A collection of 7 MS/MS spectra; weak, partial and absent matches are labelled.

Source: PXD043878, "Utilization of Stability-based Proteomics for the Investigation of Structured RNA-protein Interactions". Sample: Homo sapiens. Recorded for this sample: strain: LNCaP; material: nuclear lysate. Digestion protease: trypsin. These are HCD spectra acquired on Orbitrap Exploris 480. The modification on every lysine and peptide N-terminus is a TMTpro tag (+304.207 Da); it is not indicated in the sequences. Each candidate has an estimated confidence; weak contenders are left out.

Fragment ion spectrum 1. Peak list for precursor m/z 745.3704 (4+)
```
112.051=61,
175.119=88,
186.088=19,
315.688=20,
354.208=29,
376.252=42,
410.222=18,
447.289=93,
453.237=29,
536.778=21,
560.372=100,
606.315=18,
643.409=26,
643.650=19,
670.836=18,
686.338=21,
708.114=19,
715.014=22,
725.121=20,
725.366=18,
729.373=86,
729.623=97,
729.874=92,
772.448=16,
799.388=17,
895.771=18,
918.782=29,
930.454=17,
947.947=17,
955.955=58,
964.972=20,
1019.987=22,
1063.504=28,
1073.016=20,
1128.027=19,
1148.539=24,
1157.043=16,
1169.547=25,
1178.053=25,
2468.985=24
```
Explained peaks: y1 175.119, y5^2+ 315.688, y9^2+ 536.778, y10^3+ 410.222, y11^3+ 453.237, y18^3+ 715.014, b1 376.252, b2 447.289, b3 560.372, y10-17^2+ 606.315, y11-17^2+ 670.836, y13-17^2+ 799.388, y16-17^2+ 955.955, y17-17^2+ 1019.987, y18-17^2+ 1063.504, y19-17^2+ 1128.027, b4-64 643.409, b5-64 772.448, precursor-64^4+ 729.373, internal QG 186.088, precursor-64^4+ 13C 729.623, precursor-64^4+ 13C2 729.874
Best candidate: AALM[Oxidation]ESQGQQQEERGQQEREVAR [0.90]

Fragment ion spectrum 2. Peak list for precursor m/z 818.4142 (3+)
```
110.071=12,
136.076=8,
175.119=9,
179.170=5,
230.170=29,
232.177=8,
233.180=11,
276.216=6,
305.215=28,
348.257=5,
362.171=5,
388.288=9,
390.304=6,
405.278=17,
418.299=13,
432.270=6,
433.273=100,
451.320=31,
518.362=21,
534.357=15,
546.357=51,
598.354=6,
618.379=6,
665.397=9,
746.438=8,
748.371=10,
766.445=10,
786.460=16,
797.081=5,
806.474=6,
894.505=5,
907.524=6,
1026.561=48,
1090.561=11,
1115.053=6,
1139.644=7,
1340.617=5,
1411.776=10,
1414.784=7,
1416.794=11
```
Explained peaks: y1 451.320, y2 598.354, b1 418.299, b3 618.379, b4 746.438, b10^2+ 748.371, y2-64 534.357, y6-64 894.505, a1 390.304, precursor-64^3+ 797.081, immonium Y 136.076, tag ion 305.215
Best candidate: LAEQAERYDDMASAM[Oxidation]K [0.85]

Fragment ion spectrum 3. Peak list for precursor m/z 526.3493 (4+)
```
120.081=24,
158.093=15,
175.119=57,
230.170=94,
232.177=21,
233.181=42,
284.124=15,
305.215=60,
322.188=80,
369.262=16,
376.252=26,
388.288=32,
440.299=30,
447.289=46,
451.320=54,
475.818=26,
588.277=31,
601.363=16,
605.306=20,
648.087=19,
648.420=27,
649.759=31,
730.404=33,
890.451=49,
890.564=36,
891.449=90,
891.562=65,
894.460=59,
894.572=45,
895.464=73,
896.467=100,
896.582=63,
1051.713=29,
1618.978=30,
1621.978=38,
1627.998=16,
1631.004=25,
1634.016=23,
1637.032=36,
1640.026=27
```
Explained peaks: y1 451.320, y4 1051.713, b1^2+ 369.262, b3^2+ 440.299, b4^2+ 475.818, tag ion 305.215
Best candidate: KAAATPAKK [0.90]

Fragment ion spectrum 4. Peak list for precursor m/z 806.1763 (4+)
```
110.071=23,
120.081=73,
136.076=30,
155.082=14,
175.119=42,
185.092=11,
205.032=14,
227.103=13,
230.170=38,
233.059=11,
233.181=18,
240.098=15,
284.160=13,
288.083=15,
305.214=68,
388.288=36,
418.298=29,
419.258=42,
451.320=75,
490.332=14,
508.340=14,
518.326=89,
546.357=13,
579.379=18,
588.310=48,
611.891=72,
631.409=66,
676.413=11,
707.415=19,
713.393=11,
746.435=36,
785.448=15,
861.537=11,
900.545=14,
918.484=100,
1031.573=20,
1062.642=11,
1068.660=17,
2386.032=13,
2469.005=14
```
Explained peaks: y1 451.320, y2 579.379, y5^2+ 611.891, y6^2+ 676.413, y8^2+ 785.448, b1 419.258, b2 518.326, b3 631.409, b4 746.435, b6 918.484, b7 1031.573, a2 490.332, internal EP 227.103, internal CE 233.059, internal DGD 288.083, immonium F 120.081, tag ion 305.214
Best candidate: NVIDGDLCEQFNSMEPNKQK [0.99]

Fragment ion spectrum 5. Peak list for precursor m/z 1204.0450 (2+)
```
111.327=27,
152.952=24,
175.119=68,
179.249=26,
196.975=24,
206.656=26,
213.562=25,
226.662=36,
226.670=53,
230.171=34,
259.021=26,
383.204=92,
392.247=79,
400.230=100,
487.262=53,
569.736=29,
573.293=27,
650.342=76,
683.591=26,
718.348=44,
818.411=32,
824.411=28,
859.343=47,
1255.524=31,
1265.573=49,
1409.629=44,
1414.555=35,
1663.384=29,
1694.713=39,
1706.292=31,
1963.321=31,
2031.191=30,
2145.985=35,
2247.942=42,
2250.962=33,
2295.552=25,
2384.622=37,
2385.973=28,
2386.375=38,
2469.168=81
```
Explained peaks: y1 175.119, y4 400.230, y5 487.262, y8 718.348, y15 1265.573, y17 1409.629, b1 392.247, b4 650.342, b6 824.411, y4-17 383.204
Best candidate: SSGNSSSSGSGSGSTSAGSSSPGAR [0.90]

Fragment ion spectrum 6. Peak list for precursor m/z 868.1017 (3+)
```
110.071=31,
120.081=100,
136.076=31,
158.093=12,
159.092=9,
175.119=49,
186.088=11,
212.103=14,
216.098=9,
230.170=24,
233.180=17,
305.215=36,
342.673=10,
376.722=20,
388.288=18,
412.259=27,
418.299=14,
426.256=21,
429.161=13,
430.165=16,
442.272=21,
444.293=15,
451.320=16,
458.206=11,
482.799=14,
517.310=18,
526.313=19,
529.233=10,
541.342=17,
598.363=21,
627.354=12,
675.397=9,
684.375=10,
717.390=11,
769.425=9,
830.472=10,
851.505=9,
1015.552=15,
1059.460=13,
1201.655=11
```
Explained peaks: y1 175.119, y4 444.293, y7 717.390, y8 830.472, y10 1015.552, y12 1201.655, b8 1059.460, y1-17 158.093, tag ion 305.215
Best candidate: TMM[Oxidation]ACGGSIQTSVNALSADVLGR [0.55]; alternatively TM[Oxidation]MACGGSIQTSVNALSADVLGR [0.35]
Positional isomers that this scan does not fully resolve.

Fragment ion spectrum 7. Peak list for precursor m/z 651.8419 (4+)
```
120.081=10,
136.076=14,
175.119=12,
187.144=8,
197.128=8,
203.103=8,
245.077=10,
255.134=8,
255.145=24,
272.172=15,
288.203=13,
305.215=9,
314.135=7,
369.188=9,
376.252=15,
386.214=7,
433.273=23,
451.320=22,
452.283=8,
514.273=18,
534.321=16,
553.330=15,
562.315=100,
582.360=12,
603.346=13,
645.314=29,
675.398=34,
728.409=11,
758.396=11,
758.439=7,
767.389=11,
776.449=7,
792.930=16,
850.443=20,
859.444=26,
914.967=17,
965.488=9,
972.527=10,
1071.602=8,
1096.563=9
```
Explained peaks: y1 175.119, y2 272.172, y3 386.214, y4 514.273, y5 645.314, y6 758.396, y7 859.444, y8 972.527, y9 1071.602, y12^2+ 728.409, y13^2+ 792.930, y14^2+ 850.443, y15^2+ 914.967, y16^2+ 965.488, b1 376.252, b2 433.273, b3 562.315, b4 675.398, b5 776.449, b11^2+ 767.389, y2-17 255.145, y3-17 369.188, b5-18 758.439, a3 534.321, internal ED 245.077, tag ion 305.215
Best candidate: AGELTEDEVERVITIMQNPR [0.99]